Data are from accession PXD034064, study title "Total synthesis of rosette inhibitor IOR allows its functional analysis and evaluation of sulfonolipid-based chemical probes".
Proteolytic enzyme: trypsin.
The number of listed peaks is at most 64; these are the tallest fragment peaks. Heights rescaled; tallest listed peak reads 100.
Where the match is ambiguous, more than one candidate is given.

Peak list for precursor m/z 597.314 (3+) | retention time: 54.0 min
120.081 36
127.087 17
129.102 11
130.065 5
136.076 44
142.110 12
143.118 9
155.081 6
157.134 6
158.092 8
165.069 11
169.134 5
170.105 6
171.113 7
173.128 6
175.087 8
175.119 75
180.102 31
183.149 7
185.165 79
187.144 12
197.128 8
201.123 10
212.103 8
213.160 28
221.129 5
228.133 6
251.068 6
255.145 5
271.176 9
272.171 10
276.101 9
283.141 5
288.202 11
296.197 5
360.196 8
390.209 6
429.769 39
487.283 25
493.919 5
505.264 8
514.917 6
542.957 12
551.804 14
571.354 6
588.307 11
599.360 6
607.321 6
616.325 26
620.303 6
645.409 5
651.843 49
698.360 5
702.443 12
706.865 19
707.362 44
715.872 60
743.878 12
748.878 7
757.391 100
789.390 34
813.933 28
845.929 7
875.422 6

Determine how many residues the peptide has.
15 residues.

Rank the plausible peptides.
* VLM(ox)QAEEDRGPFIIR | 99%

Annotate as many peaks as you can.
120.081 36 Imm-F
127.087 17 internal GP-CO
129.102 11 unknown
130.065 5 unknown
136.076 44 unknown
142.110 12 unknown
143.118 9 unknown
155.081 6 internal GP
157.134 6 unknown
158.092 8 y1-NH3
165.069 11 unknown
169.134 5 unknown
170.105 6 unknown
171.113 7 unknown
173.128 6 unknown
175.087 8 unknown
175.119 75 y1
180.102 31 unknown
183.149 7 unknown
185.165 79 a2
187.144 12 unknown
197.128 8 unknown
201.123 10 unknown
212.103 8 unknown
213.160 28 b2
221.129 5 unknown
228.133 6 unknown
251.068 6 unknown
255.145 5 unknown
271.176 9 y2-NH3
272.171 10 unknown
276.101 9 internal M(ox)Q
283.141 5 unknown
288.202 11 y2
296.197 5 b3-CH4SO
360.196 8 b3
390.209 6 unknown
429.769 39 y7^2+
487.283 25 y8^2+
493.919 5 unknown
505.264 8 unknown
514.917 6 unknown
542.957 12 unknown
551.804 14 y9^2+
571.354 6 unknown
588.307 11 unknown
599.360 6 unknown
607.321 6 y10-H2O^2+
616.325 26 y10^2+
620.303 6 unknown
645.409 5 y5
651.843 49 y11^2+
698.360 5 unknown
702.443 12 unknown
706.865 19 y12-H2O^2+
707.362 44 y12-NH3^2+
715.872 60 y12^2+
743.878 12 unknown
748.878 7 unknown
757.391 100 y13-CH4SO^2+
789.390 34 y13^2+
813.933 28 y14-CH4SO^2+
845.929 7 y14^2+
875.422 6 unknown

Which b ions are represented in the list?
b2 and b3.

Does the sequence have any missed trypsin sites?
Total missed: 1 (after R9).